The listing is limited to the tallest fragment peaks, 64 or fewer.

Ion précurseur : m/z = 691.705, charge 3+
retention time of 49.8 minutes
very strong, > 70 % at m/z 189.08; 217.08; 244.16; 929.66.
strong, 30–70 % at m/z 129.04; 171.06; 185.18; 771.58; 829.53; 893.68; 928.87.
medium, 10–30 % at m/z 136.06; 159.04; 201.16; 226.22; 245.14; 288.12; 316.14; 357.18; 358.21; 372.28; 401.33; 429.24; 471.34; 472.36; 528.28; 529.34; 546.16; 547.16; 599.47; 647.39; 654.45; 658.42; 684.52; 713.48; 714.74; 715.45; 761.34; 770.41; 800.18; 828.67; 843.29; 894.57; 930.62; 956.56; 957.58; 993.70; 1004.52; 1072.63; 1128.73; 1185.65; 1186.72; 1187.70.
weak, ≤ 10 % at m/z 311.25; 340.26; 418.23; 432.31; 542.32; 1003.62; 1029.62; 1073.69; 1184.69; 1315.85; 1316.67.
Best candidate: SEAEDILETEKTKLELPK - almost certain, 99%
Elemental formula: C90H153N21O34
Explained intensity: 44%
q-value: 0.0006
Taxon: Mus musculus
Neutral mass: 2072.093 Da
Residues whose order the peaks leave open: E4-D5, T9-E10, T12-K13, L14-E15, P17-K18
Assigned peaks:
  244.16 y2
  357.18 y3
  599.47 y5
  828.67 y7
  956.56 y8
  1186.72 y10
  1315.85 y11
  658.42 y11²⁺
  771.58 y13²⁺
  893.68 y15²⁺
  928.87 y16²⁺
  993.70 y17²⁺
  217.08 b2
  288.12 b3
  129.04 y1-H2O
  226.22 y2-H2O
  340.26 y3-NH3
  189.08 a2
  957.58 y8 isotope
  1187.70 y10 isotope

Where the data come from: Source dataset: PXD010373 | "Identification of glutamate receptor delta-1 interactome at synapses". Source species: Mus musculus. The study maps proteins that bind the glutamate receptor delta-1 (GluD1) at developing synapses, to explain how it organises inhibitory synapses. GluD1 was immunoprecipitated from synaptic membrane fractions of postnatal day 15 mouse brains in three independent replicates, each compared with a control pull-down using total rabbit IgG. Sample conditions: strain: Swiss; material: brain synaptic membrane fraction; time: postnatal day 15; extract: immunoprecipitation, on-bead tryptic digest. Peptides were produced with trypsin as the protease. Which instrument and fragmentation? Orbitrap Fusion Lumos and HCD. The fragment scans are low resolution (about ±0.5 m/z).